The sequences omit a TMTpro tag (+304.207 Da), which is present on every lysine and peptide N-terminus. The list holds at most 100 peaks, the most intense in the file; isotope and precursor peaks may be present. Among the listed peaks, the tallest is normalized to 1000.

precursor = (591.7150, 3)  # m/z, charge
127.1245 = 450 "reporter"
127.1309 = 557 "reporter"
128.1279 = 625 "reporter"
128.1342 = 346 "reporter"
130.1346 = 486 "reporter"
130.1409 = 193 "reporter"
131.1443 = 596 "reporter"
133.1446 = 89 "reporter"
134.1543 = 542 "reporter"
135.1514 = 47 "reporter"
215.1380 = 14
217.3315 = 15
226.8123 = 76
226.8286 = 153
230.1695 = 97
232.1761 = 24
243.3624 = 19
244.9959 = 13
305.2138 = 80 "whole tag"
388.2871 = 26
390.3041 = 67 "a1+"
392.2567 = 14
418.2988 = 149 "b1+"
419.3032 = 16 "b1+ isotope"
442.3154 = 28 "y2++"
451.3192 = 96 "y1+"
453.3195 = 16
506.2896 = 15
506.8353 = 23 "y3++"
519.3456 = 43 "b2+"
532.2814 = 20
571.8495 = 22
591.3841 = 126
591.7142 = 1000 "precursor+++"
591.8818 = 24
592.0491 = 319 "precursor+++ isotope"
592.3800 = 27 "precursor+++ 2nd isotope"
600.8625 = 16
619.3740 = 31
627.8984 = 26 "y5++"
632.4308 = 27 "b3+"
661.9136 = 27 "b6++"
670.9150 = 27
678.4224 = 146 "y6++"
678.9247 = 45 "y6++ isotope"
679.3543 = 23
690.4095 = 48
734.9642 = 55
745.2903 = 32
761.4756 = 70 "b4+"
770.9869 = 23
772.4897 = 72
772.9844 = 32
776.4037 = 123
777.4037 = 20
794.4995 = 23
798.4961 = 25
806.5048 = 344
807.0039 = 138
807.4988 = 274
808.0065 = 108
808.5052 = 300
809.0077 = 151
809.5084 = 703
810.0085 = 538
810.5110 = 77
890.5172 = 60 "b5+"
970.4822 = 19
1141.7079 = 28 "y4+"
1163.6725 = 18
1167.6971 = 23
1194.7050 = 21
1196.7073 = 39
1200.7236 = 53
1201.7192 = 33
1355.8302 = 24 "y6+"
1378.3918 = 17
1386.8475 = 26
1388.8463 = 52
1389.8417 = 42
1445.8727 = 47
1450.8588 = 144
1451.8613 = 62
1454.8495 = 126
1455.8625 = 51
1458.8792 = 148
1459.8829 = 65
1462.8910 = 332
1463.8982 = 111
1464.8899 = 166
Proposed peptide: ITLEEKK (very strong)
Mods: only the fixed ones
Calculated mass: 1772.1229 Da
Error: +0.1 ppm
Share of listed intensity explained: 53%
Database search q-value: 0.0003

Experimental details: Enzyme used for proteolysis: trypsin. Instrument: Orbitrap Fusion Lumos.